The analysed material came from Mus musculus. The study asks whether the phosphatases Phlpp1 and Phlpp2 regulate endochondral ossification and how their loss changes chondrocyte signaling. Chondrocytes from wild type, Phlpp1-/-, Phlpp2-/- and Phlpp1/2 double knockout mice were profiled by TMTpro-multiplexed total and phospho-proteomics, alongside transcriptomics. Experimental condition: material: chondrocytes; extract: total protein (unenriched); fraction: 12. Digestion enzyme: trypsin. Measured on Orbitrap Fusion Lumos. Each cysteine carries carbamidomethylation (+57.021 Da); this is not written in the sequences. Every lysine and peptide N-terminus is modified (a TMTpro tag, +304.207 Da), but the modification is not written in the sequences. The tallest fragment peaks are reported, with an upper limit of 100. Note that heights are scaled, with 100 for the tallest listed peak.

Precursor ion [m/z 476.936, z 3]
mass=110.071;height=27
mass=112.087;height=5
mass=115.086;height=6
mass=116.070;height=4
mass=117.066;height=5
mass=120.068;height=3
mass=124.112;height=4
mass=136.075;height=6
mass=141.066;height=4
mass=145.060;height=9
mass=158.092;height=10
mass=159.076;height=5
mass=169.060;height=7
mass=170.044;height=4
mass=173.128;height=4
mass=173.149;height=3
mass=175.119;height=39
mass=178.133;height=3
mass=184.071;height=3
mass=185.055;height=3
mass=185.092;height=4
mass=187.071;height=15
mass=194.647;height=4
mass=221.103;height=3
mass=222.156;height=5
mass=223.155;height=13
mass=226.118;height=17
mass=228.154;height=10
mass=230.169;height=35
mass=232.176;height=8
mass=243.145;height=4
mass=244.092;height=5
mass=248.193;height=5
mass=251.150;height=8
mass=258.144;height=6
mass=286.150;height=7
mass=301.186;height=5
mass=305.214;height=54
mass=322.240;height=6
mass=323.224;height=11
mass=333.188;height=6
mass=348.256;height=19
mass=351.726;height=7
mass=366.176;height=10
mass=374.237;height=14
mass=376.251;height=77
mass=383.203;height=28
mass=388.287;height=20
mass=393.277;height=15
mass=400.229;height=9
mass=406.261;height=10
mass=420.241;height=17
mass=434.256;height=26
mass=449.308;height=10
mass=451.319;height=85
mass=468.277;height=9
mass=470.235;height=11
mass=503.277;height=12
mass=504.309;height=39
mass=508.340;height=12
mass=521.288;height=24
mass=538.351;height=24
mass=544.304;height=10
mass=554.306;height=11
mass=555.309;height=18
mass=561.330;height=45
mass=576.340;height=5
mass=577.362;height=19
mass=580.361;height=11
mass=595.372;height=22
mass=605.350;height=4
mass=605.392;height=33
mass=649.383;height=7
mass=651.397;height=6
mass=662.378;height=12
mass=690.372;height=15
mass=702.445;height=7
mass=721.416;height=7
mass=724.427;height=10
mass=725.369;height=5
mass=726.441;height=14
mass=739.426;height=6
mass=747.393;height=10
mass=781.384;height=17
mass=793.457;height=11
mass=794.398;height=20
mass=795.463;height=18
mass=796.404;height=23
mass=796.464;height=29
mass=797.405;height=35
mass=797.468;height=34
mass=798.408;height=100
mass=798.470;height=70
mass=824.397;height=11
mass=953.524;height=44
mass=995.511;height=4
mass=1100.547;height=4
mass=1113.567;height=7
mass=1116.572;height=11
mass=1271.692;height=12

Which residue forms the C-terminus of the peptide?
K (lysine).

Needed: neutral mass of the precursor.
1427.786 Da, found by subtracting 1.00728 from the m/z and multiplying the difference by 3.

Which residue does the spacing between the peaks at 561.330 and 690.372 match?
Gap of 129.042 observed, consistent with residue mass 129.043 for glutamate (E).

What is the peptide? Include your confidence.
AQGEGSGSK (prob. 99%)

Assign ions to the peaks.
244.092 -> internal GEG; 305.214 -> whole tag; 333.188 -> y4-17^2; 348.256 -> a1; 376.251 -> b1; 451.319 -> y1; 504.309 -> b2; 538.351 -> y2; 544.304 -> b3-17; 561.330 -> b3; 577.362 -> y3-18; 595.372 -> y3; 662.378 -> a4; 690.372 -> b4; 721.416 -> y5-18; 739.426 -> y5; 747.393 -> b5

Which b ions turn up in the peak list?
b1, b2, b3, b4 and b5.

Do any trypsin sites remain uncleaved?
No site was missed.